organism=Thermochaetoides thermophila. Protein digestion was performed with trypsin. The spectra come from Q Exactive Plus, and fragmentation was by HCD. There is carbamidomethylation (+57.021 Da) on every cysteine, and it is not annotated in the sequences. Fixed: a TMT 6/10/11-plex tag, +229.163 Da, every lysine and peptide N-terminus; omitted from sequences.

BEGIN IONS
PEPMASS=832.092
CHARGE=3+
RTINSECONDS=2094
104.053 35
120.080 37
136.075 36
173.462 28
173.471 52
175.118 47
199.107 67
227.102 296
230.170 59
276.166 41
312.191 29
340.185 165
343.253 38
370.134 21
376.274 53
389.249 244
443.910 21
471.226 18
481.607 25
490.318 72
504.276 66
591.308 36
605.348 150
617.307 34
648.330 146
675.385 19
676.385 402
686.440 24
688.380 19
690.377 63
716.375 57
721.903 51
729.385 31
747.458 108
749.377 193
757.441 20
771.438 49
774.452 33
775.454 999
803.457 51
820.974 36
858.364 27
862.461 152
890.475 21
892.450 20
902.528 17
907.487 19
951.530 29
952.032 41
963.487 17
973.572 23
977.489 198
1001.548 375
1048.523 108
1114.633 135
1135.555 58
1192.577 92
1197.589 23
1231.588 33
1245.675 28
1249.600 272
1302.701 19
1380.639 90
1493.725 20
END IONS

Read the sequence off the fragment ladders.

The precursor ion (m/z 832.092, charge 3+) has a neutral mass of 2493.254 Da.

The y series is read from the C-terminus and starts from water plus a proton (19.018):
y1 175.118: +156.100 = R
y2 276.166: +101.048 = T
y3 389.249: +113.083 = L/I
y4 504.276: +115.027 = possibly D
y5 591.308: +87.032 = S
y6 648.330: +57.022 = G
y7 749.377: +101.047 = T
y8 862.461: +113.084 = L/I
y9 977.489: +115.028 = D
y10 1048.523: +71.034 = A
y11 1135.555: +87.032 = S
y12 1192.577: +57.022 = G
y13 1249.600: +57.023 = G
y14 1380.639: +131.039 = M
y15 1493.725: +113.086 = L/I
Delta mass, final y ion to intact peptide (MH+): 1000.54 = residues left unassigned

The b ions, taken from the N-terminus, build up from a proton (1.007):
b1 343.253: +342.246 = L/I with the terminal +229.16
b2 490.318: +147.065 = F
b3 605.348: +115.030 = D
b4 676.385: +71.037 = A
b5 775.454: +99.069 = V
b7 1001.548: +226.094 = a gap that may be E + P (this step gives no order)
b8 1114.633: +113.085 = L/I
b9 1245.675: +131.042 = M
b10 1302.701: +57.026 = G

These steps get as far as LFDAV<226.094>LMGGSADLTGS<115.027>LTR, leaving the gaps open. I and L are not distinguished.

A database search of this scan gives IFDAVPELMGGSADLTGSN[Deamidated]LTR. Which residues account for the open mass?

226.094 = PE (calculated 226.095)
115.027 = N[Deamidated] (calculated 115.027)
Peptide mass: 2493.262 Da (calculated).

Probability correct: 0.99
Fragment matches:
ion	m/z
y1	175.12
y2	276.17
y3	389.25
y4	504.28
y5	591.31
y6	648.33
y7	749.38
y8	862.46
y9	977.49
y10	1048.52
y11	1135.56
y12	1192.58
y13	1249.60
y14	1380.64
y15	1493.73
b1	343.25
b2	490.32
b3	605.35
b4	676.39
b5	775.45
b7	1001.55
b8	1114.63
b9	1245.68
b10	1302.70
y13-H2O	1231.59
b5-H2O	757.44
a5	747.46
int. PE-CO	199.11
int. PE	227.10
int. PEL	340.19
int. PELM	471.23
immonium M	104.05
immonium F	120.08
cleaved tag	230.17